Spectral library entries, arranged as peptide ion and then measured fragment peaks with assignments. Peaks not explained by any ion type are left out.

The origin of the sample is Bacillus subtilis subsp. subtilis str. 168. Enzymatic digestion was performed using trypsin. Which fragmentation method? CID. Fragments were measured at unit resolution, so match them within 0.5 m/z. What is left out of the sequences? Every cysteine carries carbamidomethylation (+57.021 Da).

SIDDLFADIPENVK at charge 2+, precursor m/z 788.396
413.20 63 b4-H2O
526.31 133 b5-H2O
544.21 92 b5
586.32 999 y5
673.37 113 b6-H2O
691.41 105 b6
699.44 137 y6
744.40 102 b7-H2O
814.45 287 y7
859.37 109 b8-H2O
877.46 122 b8
885.49 451 y8
990.46 508 b9
1032.60 374 y9
1375.73 50 y12
1429.74 65 b13
Estimated probability: 99%

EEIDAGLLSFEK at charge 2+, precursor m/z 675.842
354.31 71 b3-H2O
423.26 280 y3
469.28 302 b4-H2O
470.36 67 b4-H2O+i
510.31 829 y4
511.29 127 y4+i
540.31 265 b5-H2O
546.93 267 y10(2+)
558.31 82 b5
597.37 437 b6-H2O
598.37 65 b6-H2O+i
623.42 880 y5
624.41 108 y5+i
667.05 307 p-H2O(2+)
710.37 533 b7-H2O
728.35 69 b7
736.61 158 y6
793.54 999 y7
794.54 203 y7+i
823.56 308 b8-H2O
841.57 160 b8
842.58 80 b8+i
864.63 303 y8
865.66 131 y8+i
910.57 82 b9-H2O
979.57 580 y9
980.68 125 y9+i
1092.75 233 y10
1093.76 63 y10+i
Estimated probability: 99%

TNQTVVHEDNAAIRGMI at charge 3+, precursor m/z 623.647
458.25 74 y4-H2O
476.33 79 y4
544.09 141 b5
589.36 278 y5
590.30 124 y5+i
605.23 370 b11(2+)
614.05 999 y11(2+)
660.40 261 y6
661.38 76 y6+i
663.33 236 y12(2+)
713.01 200 y13(2+)
763.56 487 y14(2+)
775.37 104 b14(2+)
803.83 91 b15(2+)
827.36 581 y15(2+)
869.65 155 b16(2+)
Estimated probability: 99%